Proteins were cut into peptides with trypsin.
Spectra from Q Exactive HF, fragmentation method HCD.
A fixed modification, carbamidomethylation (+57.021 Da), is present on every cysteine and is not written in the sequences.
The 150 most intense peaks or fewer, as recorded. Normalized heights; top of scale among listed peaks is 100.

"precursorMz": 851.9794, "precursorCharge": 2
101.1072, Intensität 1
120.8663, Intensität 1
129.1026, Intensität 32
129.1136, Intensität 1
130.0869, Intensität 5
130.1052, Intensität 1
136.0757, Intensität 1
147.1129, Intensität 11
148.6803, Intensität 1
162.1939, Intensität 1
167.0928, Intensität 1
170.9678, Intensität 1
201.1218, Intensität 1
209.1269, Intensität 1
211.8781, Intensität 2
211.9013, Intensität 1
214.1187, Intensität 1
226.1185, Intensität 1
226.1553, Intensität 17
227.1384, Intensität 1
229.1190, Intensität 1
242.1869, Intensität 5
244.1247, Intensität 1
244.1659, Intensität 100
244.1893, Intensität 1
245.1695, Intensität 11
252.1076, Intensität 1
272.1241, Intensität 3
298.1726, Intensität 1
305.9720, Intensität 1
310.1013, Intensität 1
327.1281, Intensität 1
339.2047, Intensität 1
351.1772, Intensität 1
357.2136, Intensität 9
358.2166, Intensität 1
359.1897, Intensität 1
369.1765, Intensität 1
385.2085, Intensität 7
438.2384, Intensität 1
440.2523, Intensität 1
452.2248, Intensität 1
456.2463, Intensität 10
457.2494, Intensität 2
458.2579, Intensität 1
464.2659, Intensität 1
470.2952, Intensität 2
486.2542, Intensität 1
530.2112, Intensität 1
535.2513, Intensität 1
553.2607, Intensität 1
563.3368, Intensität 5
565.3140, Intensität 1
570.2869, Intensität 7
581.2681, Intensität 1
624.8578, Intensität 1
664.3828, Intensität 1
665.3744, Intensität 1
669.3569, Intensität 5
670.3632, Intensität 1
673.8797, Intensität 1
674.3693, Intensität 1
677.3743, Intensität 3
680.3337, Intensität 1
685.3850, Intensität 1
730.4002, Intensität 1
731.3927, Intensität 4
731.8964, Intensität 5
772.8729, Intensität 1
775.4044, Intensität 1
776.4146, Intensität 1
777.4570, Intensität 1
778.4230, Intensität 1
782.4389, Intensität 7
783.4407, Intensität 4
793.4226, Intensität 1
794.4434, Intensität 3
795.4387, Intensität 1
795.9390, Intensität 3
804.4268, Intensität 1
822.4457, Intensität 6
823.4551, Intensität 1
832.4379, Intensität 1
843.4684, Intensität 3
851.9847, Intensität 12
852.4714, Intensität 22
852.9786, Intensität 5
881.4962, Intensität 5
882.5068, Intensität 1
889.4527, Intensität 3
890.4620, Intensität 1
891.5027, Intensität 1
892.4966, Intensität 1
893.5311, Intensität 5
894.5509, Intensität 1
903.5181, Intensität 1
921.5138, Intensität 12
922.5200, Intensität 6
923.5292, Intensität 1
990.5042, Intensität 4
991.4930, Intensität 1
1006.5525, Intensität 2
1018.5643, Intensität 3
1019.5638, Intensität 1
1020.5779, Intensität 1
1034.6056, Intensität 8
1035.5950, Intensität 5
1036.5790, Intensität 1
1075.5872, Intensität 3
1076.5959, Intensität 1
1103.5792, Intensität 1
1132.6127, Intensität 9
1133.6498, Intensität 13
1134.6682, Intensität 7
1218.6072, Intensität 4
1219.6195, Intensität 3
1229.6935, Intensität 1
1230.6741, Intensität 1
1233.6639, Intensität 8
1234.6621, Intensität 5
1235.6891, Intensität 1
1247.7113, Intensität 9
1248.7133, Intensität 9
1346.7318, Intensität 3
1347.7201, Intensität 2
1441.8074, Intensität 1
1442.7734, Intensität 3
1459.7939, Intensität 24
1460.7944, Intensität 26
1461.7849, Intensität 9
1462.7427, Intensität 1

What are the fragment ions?
imm K 101.11, y1-H2O 129.10, y1-NH3 130.09, y1-H2O iso1 130.11, y1 147.11, int DL-CO 201.12, int VN 214.12, y2-H2O 226.16, y2-NH3 227.14, int DL 229.12, b2 242.19, y2 244.17, y2 iso1 245.17, int GGH 252.11, int NPD 327.13, b3-H2O 339.20, int GGHV 351.18, b3 357.21, b3 iso1 358.22, y3 359.19, y4-H2O 438.24, y4 456.25, y4 iso1 457.25, int KDLT 458.26, b4 470.30, y5-NH3 553.26, y5 570.29, b13-NH3++ 664.38, y6 669.36, y6 iso1 670.36, y13++ 673.88, b7 685.39, b14++ 730.40, y14++ 731.39, y14++ iso1 731.90, y7 782.44, y7 iso1 783.44, b8-H2O 804.43, b8 822.45, b8 iso1 823.46, precursor-NH3++ 843.47, y8 881.50, y8 iso1 882.51, b9-H2O 903.52, b9 921.51, b9 iso1 922.52, b9 iso2 923.53, y9 1018.56, y9 iso1 1019.56, b10 1034.61, y10 1075.59, y10 iso1 1076.60, y11 1132.61, b11 1133.65, b12-H2O 1229.69, b12-NH3 1230.67, y12 1233.66, y12 iso1 1234.66, b12 1247.71, b12 iso1 1248.71, y13 1346.73, b14-NH3 1442.77, b14 1459.79, b14 iso1 1460.79

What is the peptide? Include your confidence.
{"LKDLTGGHVIVNPDPK": "99%"}

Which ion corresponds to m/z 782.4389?
That's y7 at m/z 782.4389, in other words the last 7 residues (IVNPDPK), charge 1+.

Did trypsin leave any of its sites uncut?
The count is 1, after K2.